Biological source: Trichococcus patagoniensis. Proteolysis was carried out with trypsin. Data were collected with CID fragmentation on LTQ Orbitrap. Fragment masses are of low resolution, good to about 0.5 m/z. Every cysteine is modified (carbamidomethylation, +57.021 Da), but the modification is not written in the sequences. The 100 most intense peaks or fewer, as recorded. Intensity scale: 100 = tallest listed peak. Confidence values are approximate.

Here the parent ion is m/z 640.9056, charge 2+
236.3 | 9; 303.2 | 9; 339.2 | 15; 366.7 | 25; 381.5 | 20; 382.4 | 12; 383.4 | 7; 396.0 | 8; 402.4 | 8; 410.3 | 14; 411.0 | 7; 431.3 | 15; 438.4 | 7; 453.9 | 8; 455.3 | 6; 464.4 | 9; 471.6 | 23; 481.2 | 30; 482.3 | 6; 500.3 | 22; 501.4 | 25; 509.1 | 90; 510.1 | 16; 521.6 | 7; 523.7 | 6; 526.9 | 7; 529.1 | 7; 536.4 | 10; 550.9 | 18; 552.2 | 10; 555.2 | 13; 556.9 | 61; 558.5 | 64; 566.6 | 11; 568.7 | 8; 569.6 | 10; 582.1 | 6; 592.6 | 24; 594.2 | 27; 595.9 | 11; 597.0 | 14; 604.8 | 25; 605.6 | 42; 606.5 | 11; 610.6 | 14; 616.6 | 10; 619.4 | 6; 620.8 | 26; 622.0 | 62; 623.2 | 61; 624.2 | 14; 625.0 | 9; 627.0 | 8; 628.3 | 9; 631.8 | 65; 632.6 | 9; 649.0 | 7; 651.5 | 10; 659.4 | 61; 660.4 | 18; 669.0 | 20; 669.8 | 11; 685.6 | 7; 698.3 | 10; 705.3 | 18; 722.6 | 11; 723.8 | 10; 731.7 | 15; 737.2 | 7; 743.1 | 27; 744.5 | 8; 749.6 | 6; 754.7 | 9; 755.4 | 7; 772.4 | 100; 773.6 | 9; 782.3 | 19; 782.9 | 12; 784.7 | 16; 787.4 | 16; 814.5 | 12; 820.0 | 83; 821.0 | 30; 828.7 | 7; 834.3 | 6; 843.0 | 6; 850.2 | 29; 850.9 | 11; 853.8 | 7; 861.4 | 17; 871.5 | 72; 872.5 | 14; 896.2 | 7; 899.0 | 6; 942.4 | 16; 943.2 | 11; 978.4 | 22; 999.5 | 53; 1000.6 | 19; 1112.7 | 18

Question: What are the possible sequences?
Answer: APIGAVLTGVVKR, 99%

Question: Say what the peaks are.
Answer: {"303.2": "y2", "339.2": "b4", "402.4": "y3", "410.3": "b5", "500.3": "y10^2", "501.4": "y4", "509.1": "b6", "510.1": "b6 isotope", "556.9": "y11^2", "558.5": "y5", "605.6": "y12^2", "631.8": "precursor-H2O^2", "659.4": "y6", "660.4": "y6 isotope", "705.3": "b8-H2O", "755.4": "y7-NH3", "772.4": "y7", "773.6": "y7 isotope", "861.4": "b10-H2O", "871.5": "y8", "872.5": "y8 isotope", "942.4": "y9", "978.4": "b11", "999.5": "y10", "1000.6": "y10 isotope", "1112.7": "y11"}

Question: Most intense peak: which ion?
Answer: That's y7 at m/z 772.4, in other words the last 7 residues (LTGVVKR), charge 1+.

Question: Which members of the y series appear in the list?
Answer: y2, y3, y4, y5, y6, y7, y8, y9, y10, y11 and y12.